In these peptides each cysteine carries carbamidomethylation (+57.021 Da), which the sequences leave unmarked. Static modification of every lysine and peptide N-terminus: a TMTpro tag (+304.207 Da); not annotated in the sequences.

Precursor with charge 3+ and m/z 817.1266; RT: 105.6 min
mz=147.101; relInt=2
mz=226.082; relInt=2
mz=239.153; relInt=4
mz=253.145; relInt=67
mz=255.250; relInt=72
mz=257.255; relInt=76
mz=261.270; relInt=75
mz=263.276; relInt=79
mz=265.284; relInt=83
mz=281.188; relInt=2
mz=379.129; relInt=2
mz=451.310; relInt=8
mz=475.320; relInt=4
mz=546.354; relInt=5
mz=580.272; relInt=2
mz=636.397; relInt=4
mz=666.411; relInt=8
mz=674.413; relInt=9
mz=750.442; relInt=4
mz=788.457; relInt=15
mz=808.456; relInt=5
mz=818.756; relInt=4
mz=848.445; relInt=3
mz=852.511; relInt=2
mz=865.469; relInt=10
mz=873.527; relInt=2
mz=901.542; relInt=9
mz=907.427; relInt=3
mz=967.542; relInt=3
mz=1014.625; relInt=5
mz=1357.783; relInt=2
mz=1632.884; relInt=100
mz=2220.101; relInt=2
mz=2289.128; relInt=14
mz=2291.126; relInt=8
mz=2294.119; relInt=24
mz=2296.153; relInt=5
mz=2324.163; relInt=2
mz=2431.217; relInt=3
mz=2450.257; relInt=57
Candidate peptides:
* VAAQNLIQNTNIDNGQK (confidence 90%)
Modified residues: only the fixed ones | Molecular formula: C92[13C]14H179N27[15N]4O34 | Calculated mass: 2448.3582 Da | Backbone bonds with an ion: 10 of 16 | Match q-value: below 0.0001 | Protein match: Mediator of RNA polymerase II transcription subunit 29 (Med29, A0A8C2LHB0) | Measured neutral mass: 2448.358 Da
Annotated peaks:
mz=147.101; relInt=2; annotation=?
mz=226.082; relInt=2; annotation=?
mz=239.153; relInt=4; annotation=?
mz=253.145; relInt=67; annotation=?
mz=255.250; relInt=72; annotation=?
mz=257.255; relInt=76; annotation=?
mz=261.270; relInt=75; annotation=?
mz=263.276; relInt=79; annotation=?
mz=265.284; relInt=83; annotation=?
mz=281.188; relInt=2; annotation=?
mz=379.129; relInt=2; annotation=?
mz=451.310; relInt=8; annotation=?
mz=475.320; relInt=4; annotation=b2
mz=546.354; relInt=5; annotation=b3
mz=580.272; relInt=2; annotation=?
mz=636.397; relInt=4; annotation=y3
mz=666.411; relInt=8; annotation=?
mz=674.413; relInt=9; annotation=b4
mz=750.442; relInt=4; annotation=y4
mz=788.457; relInt=15; annotation=b5
mz=808.456; relInt=5; annotation=?
mz=818.756; relInt=4; annotation=?
mz=848.445; relInt=3; annotation=y5-NH3
mz=852.511; relInt=2; annotation=?
mz=865.469; relInt=10; annotation=y5
mz=873.527; relInt=2; annotation=?
mz=901.542; relInt=9; annotation=b6
mz=907.427; relInt=3; annotation=?
mz=967.542; relInt=3; annotation=?
mz=1014.625; relInt=5; annotation=b7
mz=1357.783; relInt=2; annotation=b10
mz=1632.884; relInt=100; annotation=?
mz=2220.101; relInt=2; annotation=?
mz=2289.128; relInt=14; annotation=?
mz=2291.126; relInt=8; annotation=?
mz=2294.119; relInt=24; annotation=?
mz=2296.153; relInt=5; annotation=?
mz=2324.163; relInt=2; annotation=?
mz=2431.217; relInt=3; annotation=?
mz=2450.257; relInt=57; annotation=?

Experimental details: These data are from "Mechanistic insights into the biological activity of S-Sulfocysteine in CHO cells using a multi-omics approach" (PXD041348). The sample derives from Cricetulus griseus. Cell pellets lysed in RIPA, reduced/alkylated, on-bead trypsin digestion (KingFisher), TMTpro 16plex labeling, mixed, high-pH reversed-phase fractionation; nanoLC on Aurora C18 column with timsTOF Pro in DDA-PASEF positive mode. Conditions of this sample: run type: fraction series; strain: CHO-K1 GS; material: cells; extract: tryptic peptides, high pH reversed-phase fraction; fraction: fraction 3. Digestion was done with trypsin. MS instrument: timsTOF Pro.